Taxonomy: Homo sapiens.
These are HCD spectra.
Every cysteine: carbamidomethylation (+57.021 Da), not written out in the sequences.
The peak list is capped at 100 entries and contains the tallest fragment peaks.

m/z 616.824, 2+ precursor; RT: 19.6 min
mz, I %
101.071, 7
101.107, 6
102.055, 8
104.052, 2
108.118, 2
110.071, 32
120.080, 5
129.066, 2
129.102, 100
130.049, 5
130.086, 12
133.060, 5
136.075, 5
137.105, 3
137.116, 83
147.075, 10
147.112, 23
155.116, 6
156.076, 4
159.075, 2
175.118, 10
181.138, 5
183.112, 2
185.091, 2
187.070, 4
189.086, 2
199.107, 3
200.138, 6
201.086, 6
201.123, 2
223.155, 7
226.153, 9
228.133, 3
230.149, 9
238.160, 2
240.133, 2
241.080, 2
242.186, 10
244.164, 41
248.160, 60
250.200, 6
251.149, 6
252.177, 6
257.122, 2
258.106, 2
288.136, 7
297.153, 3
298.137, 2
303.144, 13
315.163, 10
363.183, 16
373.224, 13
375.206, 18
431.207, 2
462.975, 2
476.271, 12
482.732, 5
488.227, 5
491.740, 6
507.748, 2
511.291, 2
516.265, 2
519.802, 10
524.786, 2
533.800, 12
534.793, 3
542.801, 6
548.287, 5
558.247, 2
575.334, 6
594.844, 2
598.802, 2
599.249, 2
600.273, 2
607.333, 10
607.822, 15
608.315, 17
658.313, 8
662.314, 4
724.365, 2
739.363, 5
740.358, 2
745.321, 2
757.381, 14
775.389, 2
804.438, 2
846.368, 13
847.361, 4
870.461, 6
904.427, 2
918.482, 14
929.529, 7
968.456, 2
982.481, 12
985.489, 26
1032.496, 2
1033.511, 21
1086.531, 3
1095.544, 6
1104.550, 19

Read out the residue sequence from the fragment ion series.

Since the precursor at m/z 616.824 has charge 2+, its neutral mass is 1231.633 Da.

y ladder from the C-terminus, baseline water + proton = 19.018:
y1 147.112: +128.094 = K
y2 248.160: +101.048 = T
y3 363.183: +115.023 = D
y4 476.271: +113.088 = L/I
y5 575.334: +99.063 = V
y7 804.438: +229.104 = perhaps Q + T (order unknown)
y? 918.482: +114.044 = possibly N, or G + G
y? 1033.511: +115.029 = D
y? 1104.550: +71.039 = A
Spacing between the final y ion and MH+: 128.09 = K

b series, N-terminal end first, starting from the mass of a proton (1.007):
b2 200.138: +199.131 = perhaps A + K (order unknown)
b3 315.163: +115.025 = D
b? 658.313: +343.150 = an unresolved gap
b? 757.381: +99.068 = V
b? 870.461: +113.080 = L/I
b? 985.489: +115.028 = D
b? 1086.531: +101.042 = T
Last b ion to whole peptide (MH+, less water): 128.10 = K

What the steps support is KAD[114.044 Da][229.104 Da]VLDTK; they leave the rest open. Any L could be I.

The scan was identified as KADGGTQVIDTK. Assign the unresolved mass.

114.044 Da is GG, whose residues add up to 114.043.
229.104 Da is TQ, whose residues add up to 229.106.
Total: 1231.641 Da calculated, 1231.633 Da from the precursor.

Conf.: 99%
Assignments: 101.07 [imm. Q], 101.11 [a_1], 129.10 [y_1-H2O], 130.09 [y_1-NH3], 147.11 [y_1], 183.11 [b_2-NH3], 200.14 [b_2], 230.15 [y_2-H2O], 248.16 [y_2], 257.12 [b_6-NH3++], 297.15 [b_3-H2O], 298.14 [b_3-NH3], 315.16 [b_3], 363.18 [y_3], 476.27 [y_4], 575.33 [y_5], 607.82 [parent-H2O++], 608.32 [parent-NH3++], 658.31 [b_7], 739.36 [b_8-H2O], 740.36 [b_8-NH3], 757.38 [b_8], 804.44 [y_7], 870.46 [b_9], 918.48 [y_9], 968.46 [b_10-NH3], 985.49 [b_10], 1033.51 [y_10], 1086.53 [b_11], 1104.55 [y_11]